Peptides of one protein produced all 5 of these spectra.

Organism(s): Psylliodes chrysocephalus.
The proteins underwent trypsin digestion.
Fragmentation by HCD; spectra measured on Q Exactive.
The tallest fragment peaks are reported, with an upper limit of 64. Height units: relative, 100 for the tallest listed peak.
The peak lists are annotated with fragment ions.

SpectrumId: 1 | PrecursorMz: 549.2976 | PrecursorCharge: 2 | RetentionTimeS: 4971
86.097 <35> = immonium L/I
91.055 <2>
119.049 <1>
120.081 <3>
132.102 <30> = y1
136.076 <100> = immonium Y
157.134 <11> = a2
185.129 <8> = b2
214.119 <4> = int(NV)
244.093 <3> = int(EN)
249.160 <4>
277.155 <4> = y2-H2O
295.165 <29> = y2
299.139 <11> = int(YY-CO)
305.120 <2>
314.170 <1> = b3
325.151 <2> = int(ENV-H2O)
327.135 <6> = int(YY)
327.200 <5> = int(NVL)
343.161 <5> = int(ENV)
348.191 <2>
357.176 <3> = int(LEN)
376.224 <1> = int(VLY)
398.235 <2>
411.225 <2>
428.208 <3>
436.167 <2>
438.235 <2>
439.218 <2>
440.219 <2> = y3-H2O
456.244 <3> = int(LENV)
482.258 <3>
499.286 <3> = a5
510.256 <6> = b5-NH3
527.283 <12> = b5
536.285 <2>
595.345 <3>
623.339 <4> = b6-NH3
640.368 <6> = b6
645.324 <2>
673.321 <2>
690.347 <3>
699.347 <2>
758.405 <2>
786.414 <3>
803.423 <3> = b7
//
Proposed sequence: ALENVLYYL (near certain, 99%)

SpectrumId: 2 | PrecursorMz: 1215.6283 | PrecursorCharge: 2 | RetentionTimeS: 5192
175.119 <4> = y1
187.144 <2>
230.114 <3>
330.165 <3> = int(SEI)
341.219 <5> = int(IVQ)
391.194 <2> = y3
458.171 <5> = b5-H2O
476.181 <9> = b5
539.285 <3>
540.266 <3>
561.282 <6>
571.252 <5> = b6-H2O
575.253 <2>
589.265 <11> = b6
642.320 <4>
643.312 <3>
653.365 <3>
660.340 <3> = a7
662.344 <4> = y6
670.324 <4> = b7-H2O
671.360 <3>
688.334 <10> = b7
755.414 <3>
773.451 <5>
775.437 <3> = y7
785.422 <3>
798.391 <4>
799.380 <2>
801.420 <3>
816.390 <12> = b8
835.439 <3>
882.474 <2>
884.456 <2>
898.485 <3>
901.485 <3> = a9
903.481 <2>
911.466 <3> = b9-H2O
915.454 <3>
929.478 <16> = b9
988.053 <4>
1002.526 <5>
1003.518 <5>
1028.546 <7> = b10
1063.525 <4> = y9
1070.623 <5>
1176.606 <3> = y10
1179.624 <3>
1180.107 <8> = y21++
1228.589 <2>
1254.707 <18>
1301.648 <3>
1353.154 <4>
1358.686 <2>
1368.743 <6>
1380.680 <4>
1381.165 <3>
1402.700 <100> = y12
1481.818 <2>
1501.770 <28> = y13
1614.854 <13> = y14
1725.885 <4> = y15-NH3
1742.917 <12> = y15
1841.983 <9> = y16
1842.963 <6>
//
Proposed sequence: AGMSEIVQLVPELC(cam)QLTGLTDR (near certain, 99%)

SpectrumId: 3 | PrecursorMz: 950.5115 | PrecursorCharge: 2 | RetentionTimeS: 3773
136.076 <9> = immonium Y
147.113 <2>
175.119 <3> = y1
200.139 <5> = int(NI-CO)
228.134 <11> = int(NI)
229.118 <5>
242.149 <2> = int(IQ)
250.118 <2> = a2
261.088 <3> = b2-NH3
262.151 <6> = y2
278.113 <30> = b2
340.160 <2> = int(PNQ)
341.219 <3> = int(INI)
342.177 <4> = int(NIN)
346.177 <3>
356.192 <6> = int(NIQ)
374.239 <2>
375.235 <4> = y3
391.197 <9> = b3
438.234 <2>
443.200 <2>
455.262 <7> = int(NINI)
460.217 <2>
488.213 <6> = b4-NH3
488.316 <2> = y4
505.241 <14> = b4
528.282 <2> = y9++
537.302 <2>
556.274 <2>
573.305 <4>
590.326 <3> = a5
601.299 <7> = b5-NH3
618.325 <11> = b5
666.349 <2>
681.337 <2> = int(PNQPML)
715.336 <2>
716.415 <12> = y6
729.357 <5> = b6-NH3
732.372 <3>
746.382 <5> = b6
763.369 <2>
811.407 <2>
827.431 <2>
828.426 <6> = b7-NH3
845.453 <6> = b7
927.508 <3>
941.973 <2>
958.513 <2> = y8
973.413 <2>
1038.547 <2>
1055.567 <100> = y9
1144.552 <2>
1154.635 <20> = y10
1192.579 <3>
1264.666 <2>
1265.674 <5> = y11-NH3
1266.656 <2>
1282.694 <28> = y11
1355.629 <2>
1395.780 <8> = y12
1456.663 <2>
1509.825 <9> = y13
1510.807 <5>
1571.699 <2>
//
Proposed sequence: YNINIQVPNQPMLISR (near certain, 98%)

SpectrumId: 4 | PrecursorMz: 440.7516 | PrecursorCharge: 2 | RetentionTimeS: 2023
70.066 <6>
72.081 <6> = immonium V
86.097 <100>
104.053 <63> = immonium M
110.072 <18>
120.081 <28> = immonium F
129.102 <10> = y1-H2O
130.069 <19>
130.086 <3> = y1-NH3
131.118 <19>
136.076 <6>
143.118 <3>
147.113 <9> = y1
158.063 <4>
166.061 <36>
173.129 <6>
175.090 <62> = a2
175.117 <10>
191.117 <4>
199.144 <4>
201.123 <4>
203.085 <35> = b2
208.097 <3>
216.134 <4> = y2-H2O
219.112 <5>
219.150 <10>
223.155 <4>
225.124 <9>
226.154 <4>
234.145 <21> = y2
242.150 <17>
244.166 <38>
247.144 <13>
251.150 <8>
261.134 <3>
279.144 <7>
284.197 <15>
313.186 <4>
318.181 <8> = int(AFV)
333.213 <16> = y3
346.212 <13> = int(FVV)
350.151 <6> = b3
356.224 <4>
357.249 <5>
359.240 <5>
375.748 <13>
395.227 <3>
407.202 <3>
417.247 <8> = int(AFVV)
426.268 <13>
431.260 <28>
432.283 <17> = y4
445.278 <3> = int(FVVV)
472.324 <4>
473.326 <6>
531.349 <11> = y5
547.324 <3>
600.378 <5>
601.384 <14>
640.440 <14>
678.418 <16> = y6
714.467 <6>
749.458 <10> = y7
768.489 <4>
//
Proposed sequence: MAFVVVSK (near certain, 99%)

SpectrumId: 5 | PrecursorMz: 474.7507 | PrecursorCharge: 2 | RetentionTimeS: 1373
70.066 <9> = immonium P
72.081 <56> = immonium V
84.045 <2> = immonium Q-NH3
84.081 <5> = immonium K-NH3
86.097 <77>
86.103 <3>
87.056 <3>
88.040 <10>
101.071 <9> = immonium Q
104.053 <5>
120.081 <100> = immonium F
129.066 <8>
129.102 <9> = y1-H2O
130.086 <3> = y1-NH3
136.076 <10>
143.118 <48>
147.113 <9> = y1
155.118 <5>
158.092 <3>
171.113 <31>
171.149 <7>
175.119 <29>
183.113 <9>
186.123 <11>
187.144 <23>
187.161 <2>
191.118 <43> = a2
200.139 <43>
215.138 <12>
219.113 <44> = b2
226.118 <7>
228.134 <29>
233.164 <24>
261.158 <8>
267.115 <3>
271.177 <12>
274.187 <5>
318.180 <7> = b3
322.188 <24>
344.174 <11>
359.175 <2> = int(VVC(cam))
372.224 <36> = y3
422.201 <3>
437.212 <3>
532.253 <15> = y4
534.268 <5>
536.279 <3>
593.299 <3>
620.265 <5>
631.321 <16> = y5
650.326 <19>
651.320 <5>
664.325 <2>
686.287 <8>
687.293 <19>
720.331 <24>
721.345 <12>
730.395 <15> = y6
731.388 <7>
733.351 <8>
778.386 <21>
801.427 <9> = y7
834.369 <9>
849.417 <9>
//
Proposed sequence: FAVVC(cam)PQK (near certain, 99%)

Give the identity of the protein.
Piwi (PSYICH_LOCUS14431, A0A9P0D8T4).

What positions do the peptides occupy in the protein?
YNINIQVPNQPMLISR (389-404), AGMSEIVQLVPELCQLTGLTDR (412-433), FAVVCPQK (534-541), MAFVVVSK (775-782), ALENVLYYL (889-897).

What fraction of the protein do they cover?
The peptides include 63 of the 897 residues of the protein (7%).